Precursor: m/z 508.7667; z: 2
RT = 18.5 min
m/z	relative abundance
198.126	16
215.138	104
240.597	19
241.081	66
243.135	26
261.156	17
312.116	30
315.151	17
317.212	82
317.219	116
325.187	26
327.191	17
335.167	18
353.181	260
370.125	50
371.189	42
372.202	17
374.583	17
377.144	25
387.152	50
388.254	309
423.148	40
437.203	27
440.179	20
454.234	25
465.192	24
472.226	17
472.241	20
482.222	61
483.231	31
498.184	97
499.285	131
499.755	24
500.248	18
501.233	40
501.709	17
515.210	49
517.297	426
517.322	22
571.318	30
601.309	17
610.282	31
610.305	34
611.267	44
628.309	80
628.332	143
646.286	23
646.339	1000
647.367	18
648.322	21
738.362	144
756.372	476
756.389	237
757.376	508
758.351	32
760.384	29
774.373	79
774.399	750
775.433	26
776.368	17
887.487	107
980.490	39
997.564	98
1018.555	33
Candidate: ELQEEAGLK, high
Modifications: none
Chemical formula: C43H73N11O17
Precursor mass error: +0.3 ppm
Bonds covered: 6 of 8
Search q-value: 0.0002
Protein match: NAD(+) diphosphatase (CCNA_00267, A0A0H3C5J2)
Organism: Caulobacter vibrioides
Neutral mass: 1015.519 Da
Order not shown by the fragments: G7-K9
Matched peaks: a2 (215.14); b2 (243.14); y3 (317.22); b3-H2O (353.18); b3 (371.19); internal QEE (387.15); y4 (388.25); b4-H2O (482.22); y5-H2O (499.29); parent-H2O++ (499.76); parent-NH3++ (500.25); y5 (517.30); b5-H2O (611.27); y6-H2O (628.33); y6 (646.34); y7-H2O (756.39); y7-NH3 (757.38); y7 (774.40); y8 (887.49)

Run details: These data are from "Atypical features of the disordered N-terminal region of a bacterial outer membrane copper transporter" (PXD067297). The biological material was derived from Caulobacter vibrioides NA1000. Conditions of this sample: strain: NA1000; medium: PYE. The protein sample was treated with trypsin for digestion. MS/MS acquired on timsTOF Pro.